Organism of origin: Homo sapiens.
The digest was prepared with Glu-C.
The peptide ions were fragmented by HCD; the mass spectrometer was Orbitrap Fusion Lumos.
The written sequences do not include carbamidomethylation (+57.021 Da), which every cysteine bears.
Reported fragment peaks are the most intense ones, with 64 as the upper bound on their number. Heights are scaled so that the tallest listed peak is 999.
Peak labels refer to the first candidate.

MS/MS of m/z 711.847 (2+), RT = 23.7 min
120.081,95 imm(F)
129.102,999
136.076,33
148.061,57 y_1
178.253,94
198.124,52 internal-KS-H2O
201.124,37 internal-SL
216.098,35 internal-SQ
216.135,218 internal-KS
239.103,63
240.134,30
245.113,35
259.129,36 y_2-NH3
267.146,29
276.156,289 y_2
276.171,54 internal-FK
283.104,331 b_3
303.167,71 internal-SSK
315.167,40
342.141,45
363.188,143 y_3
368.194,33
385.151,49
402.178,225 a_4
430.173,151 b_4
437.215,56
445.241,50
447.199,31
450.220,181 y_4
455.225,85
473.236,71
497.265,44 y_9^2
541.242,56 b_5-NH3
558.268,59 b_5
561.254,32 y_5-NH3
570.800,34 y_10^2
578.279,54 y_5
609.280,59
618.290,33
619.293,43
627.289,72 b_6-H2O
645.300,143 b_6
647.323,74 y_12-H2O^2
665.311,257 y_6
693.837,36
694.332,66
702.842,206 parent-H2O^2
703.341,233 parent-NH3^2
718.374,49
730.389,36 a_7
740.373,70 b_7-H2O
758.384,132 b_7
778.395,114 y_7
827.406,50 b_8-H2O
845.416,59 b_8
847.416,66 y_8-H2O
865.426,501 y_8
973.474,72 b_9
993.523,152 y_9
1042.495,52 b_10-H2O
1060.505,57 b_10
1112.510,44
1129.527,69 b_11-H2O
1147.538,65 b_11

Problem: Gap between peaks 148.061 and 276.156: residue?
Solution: The two peaks differ by 128.095; this matches lysine (K), residue mass 128.095.

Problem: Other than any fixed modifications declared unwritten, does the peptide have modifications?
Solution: Yes, this peptide carries cyclisation to pyroglutamate on the N-terminus.

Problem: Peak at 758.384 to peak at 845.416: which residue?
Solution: Observed 87.032, residue mass 87.032, matched to serine (S).

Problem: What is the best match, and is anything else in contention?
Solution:
#1 (pyro)-QGNFKSLSQSSKE: 99%

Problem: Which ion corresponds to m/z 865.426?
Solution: Ion y_8 is the peak at m/z 865.426: the last 8 residues (SLSQSSKE), charge 1+.

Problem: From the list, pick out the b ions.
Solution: b3, b4, b5, b6, b7, b8, b9, b10 and b11.

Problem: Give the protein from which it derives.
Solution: E3 ubiquitin-protein ligase RBBP6 (RBBP6, Q7Z6E9), residues 1437 to 1449.

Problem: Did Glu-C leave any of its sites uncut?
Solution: Zero.